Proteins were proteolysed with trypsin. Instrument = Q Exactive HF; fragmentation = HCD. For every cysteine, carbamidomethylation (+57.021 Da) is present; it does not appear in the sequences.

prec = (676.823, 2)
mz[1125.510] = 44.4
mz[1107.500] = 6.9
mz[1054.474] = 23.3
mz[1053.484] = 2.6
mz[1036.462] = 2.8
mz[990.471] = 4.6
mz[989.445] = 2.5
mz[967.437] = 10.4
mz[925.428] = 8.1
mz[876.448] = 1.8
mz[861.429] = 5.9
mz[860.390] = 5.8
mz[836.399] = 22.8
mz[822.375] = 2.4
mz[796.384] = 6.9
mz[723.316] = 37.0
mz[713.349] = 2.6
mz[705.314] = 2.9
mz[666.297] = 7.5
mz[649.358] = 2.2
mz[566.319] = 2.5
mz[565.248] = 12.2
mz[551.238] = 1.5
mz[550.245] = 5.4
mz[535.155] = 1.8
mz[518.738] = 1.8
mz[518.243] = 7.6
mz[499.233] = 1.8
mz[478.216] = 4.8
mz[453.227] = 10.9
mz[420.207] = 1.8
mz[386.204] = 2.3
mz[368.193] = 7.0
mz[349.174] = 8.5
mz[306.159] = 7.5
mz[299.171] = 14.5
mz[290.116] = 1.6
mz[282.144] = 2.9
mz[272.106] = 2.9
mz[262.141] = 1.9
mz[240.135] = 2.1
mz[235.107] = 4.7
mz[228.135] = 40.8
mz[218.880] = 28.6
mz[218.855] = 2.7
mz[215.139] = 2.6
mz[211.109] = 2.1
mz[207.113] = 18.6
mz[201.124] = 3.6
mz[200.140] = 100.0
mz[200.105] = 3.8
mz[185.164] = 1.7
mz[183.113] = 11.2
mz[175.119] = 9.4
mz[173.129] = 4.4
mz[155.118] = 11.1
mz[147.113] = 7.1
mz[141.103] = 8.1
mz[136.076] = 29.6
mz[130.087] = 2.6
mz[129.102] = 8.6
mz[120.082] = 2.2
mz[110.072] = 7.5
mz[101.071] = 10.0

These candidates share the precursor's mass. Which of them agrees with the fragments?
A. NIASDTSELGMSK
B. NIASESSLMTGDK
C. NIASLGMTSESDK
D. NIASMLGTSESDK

Pick D, NIASMLGTSESDK. b and y ions matched in the spectrum: 7 for A, 9 for B, 12 for C and 14 for D.

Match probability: 99%
Peak labels: {"200.14": "a2", "1125.51": "y11", "228.14": "b2", "723.32": "y7", "1054.47": "y10", "836.40": "y8", "299.17": "b3", "565.25": "y5", "967.44": "y9", "129.10": "y1-H2O", "349.17": "y3", "666.30": "y6", "147.11": "y1", "368.19": "b4-H2O", "1107.50": "y11-H2O", "478.22": "y4", "272.11": "internal-ASM-H2O", "282.14": "b3-NH3", "1036.46": "y10-H2O", "130.09": "y1-NH3", "386.20": "b4", "211.11": "b2-NH3", "262.14": "y2", "499.23": "b5-H2O", "518.74": "y10-H2O²⁺", "290.12": "internal-ASM"}